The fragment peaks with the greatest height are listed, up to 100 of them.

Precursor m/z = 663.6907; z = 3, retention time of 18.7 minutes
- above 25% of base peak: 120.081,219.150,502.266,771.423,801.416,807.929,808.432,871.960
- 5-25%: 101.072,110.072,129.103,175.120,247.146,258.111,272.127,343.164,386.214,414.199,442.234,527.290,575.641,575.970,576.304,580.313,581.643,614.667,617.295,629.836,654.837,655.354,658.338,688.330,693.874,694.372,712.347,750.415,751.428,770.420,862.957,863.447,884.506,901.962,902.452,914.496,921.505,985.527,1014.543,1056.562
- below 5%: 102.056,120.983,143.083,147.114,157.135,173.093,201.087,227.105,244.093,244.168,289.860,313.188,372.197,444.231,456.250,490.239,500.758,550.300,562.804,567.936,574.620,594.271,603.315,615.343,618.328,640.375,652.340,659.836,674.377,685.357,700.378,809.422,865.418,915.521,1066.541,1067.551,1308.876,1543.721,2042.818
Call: FVQDLQVKEREEALER [99%]
Chemical formula: C86H141N25O29 | Theoretical neutral mass: 1988.0327 Da | Explained intensity: 48% | Protein: Nitrate reductase delta subunit (DEACI_1357, A0A8S0WMQ1) | Protein positions: 48-63 | Protein's organism: Acididesulfobacillus acetoxydans
Ion assignments:
- Q immonium, 101.072
- E immonium, 102.056
- F immonium, 120.081
- y1, 175.120
- a2, 219.150
- b2, 247.146
- int VQD, 343.164
- int VQDL, 456.250
- b4, 490.239
- y9^2, 580.313
- y14^3, 581.643
- b5, 603.315
- y15^3, 614.667
- y10^2, 629.836
- y11-17^2, 685.357
- y11^2, 693.874
- y11^2 M+1, 694.372
- y12^2, 750.415
- y13^2, 807.929
- y13^2 M+1, 808.432
- y14-18^2, 862.957
- y14-17^2, 863.447
- y14^2, 871.960
- y15^2, 921.505

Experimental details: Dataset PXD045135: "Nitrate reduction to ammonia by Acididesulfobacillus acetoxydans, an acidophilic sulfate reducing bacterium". The material is from Acididesulfobacillus acetoxydans. Recorded for this sample: strain: DSM 29876; material: cells; medium: anoxic basal medium with glycerol and yeast extract; time: mid-exponential phase; treatment: nitrate as electron acceptor (20 mM nitrate). Protein cleavage by trypsin. Measured on Orbitrap Exploris 480 (HCD).